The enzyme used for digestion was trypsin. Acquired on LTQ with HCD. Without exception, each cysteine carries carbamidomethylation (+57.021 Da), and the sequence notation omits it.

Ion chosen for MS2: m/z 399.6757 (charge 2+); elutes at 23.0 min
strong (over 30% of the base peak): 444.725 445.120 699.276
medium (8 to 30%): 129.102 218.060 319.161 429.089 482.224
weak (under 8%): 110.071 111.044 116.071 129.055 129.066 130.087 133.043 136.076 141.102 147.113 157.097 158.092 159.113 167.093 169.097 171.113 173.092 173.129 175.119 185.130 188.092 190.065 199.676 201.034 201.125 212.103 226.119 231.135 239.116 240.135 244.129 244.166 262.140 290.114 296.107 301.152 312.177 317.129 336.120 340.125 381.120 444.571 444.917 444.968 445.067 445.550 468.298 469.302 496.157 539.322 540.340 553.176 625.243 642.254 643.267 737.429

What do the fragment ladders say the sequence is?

The precursor at m/z 399.6757, charge 2+, has a neutral mass of 797.337 Da.

y ladder, read from the C-terminal end, beginning with water plus a proton (19.018):
y1 147.113: +128.095 = K
y2 262.140: +115.027 = D
y3 319.161: +57.021 = G
y4 482.224: +163.063 = Y
y5 642.254: +160.030 = C(+57.02)
y6 699.276: +57.022 = G
From: last y ion; to: whole peptide (MH+); difference: 99.07 = V

In the b series, reading runs from the N-terminus and begins at a proton (1.007):
b 157.097: +156.090 = tentatively R, or G + V, order unknown
b 317.129: +160.032 = C(+57.02)

Result: VGCYGDK, 797.338 Da (calculated).

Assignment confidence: 99%
Peaks accounted for: 129.102 -> a2; 130.087 -> y1-NH3; 133.043 -> immonium C(cam); 136.076 -> immonium Y; 147.113 -> y1; 157.097 -> b2; 244.129 -> y2-H2O; 262.140 -> y2; 301.152 -> y3-H2O; 317.129 -> b3; 319.161 -> y3; 336.120 -> int YGD; 381.120 -> int GCY; 482.224 -> y4; 642.254 -> y5; 699.276 -> y6